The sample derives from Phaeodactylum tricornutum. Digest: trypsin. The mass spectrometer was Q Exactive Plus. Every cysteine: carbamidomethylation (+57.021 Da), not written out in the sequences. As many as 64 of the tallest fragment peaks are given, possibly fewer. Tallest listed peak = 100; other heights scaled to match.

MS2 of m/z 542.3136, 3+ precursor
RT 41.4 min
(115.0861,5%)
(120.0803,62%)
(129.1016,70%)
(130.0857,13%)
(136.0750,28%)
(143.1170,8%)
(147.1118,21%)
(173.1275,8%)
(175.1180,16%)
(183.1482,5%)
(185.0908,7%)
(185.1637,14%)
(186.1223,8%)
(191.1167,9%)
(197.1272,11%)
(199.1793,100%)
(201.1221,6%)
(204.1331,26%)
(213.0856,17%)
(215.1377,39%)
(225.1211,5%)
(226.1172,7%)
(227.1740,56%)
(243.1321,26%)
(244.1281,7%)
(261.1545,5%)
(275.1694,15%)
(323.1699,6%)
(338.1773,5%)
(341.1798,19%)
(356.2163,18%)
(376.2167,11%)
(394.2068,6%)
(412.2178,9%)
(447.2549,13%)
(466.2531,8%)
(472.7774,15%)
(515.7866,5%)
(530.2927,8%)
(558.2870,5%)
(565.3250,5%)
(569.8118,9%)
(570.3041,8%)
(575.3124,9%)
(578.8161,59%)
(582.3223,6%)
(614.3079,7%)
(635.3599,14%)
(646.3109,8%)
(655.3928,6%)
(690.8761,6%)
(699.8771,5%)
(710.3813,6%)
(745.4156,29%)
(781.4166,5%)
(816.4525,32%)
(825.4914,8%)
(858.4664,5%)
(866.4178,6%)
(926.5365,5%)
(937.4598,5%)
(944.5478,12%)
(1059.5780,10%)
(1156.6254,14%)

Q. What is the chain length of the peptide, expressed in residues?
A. The peptide has 16 residues.

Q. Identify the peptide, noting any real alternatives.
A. LLELPDKAGLQATAGK
Posterior probability: 99%

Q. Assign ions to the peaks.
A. 147.1118 y1 +K; 204.1331 y2 +G; 275.1694 y3 +A; 376.2167 y4 +T; 447.2549 y5 +A; 575.3124 y6 +Q; 745.4156 y8 +GL; 816.4525 y9 +A; 944.5478 y10 +K; 472.7774 y10^2; 1059.5780 y11 +D; 530.2927 y11^2; 1156.6254 y12 +P; 578.8161 y12^2; 635.3599 y13^2 +L; 699.8771 y14^2 +E; 227.1740 b2 +LL; 356.2163 b3 +E; 129.1016 y1-18; 130.0857 y1-17; 186.1223 y2-18; 558.2870 y6-17; 926.5365 y10-18; 569.8118 y12-18^2; 570.3041 y12-17^2; 690.8761 y14-18^2; 199.1793 a2; 185.0908 PD-28 internal; 213.0856 PD internal; 215.1377 LE-28 internal; 225.1211 LE-18 internal; 243.1321 LE internal; 244.1281 DK internal; 341.1798 PDK internal; 412.2178 PDKA internal; 582.3223 PDKAGL internal

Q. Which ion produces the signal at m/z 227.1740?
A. The peak at m/z 227.1740 comes from b2, that is, the first 2 residues (LL), charge 1+.